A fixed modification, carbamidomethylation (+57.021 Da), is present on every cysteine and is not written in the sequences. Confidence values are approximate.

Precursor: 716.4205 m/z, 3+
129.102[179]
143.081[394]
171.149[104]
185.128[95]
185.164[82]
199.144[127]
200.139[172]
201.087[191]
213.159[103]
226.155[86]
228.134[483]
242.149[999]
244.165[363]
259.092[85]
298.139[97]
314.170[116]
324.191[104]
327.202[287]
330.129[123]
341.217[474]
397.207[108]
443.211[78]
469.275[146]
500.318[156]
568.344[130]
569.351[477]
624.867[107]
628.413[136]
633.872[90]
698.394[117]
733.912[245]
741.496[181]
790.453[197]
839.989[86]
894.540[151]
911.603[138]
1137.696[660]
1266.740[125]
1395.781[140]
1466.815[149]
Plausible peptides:
* (+43.01)-VVVQVLAEEPEAVLKGAKPK, 0.99
Mods: carbamylation on the N-terminus
Chemical formula: C97H167N25O29
Calculated monoisotopic mass: 2146.2362 Da
Precursor mass error: +1.6 ppm
Matched intensity: 97%
Cleavages seen: 14 of 19
Measured neutral mass: 2146.240 Da
Marked peaks:
y1-H2O+: 129.102
b1+: 143.081
int(VV-CO): 171.149
int(LA): 185.128
int(VL-CO): 185.164
int(VV): 199.144
int(AK): 200.139
int(AE): 201.087
int(VL): 213.159
y2-H2O+: 226.155
int(VQ): 228.134
b2+: 242.149
y2+: 244.165
int(EE): 259.092
int(PEA): 298.139
int(LAE): 314.170
int(VVQ): 327.202
int(AEE): 330.129
b3+: 341.217
int(PEAV): 397.207
int(LAEE): 443.211
b4+: 469.275
y5+: 500.318
b5+: 568.344
y11++: 569.351
y12-H2O++: 624.867
y6+: 628.413
y12++: 633.872
y13++: 698.394
y14++: 733.912
y7+: 741.496
y15++: 790.453
y16++: 839.989
y9+: 911.603
y11+: 1137.696
y12+: 1266.740
y13+: 1395.781
y14+: 1466.815

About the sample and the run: The sample under study is from Homo sapiens. Proteins were subjected to digestion with trypsin. The spectra were recorded with HCD fragmentation.